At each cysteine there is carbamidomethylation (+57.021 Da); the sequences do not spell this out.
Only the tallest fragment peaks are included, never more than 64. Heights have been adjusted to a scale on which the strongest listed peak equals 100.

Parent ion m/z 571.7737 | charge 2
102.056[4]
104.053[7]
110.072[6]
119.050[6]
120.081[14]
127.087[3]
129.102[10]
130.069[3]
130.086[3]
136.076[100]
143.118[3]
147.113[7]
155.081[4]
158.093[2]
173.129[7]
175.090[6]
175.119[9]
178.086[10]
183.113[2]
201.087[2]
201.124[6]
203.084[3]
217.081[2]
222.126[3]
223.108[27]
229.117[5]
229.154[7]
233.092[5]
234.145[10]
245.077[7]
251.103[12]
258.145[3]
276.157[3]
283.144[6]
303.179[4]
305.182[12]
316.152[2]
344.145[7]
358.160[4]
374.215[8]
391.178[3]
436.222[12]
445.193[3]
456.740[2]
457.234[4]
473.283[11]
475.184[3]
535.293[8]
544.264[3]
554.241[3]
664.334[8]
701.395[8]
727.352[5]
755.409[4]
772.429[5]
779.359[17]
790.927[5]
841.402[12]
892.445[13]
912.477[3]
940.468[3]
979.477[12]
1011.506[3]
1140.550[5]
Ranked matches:
1. YSLDEVMASK (almost certain)
Formula: C49H79N11O18S | Precursor error: +0.3 ppm | Intensity explained: 65% | Protein: Sterol carrier protein 2 (SCP2, P22307) | Protein positions: 204-213 | Stretches of unproven order: none
Ions assigned:
immonium E 102.056
immonium M 104.053
y1-H2O 129.102
y1-NH3 130.086
immonium Y 136.076
y1 147.113
internal-SL-CO 173.129
internal-MA-CO 175.090
internal-SL-H2O 183.113
internal-SL 201.124
internal-MA 203.084
internal-DE-CO 217.081
a2 223.108
internal-LD 229.117
b2-H2O 233.092
y2 234.145
internal-DE 245.077
b2 251.103
y3 305.182
internal-SLD 316.152
internal-DEV 344.145
internal-LDE 358.160
y4 436.222
internal-SLDE 445.193
internal-DEVM 475.184
y5 535.293
y6 664.334
y7 779.359
y8 892.445
y9 979.477

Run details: Sampled organism(s): Homo sapiens. Sample conditions: material: liver tissue; method: LC-MS/MS, Q Exactive HF. Fragmentation type: HCD.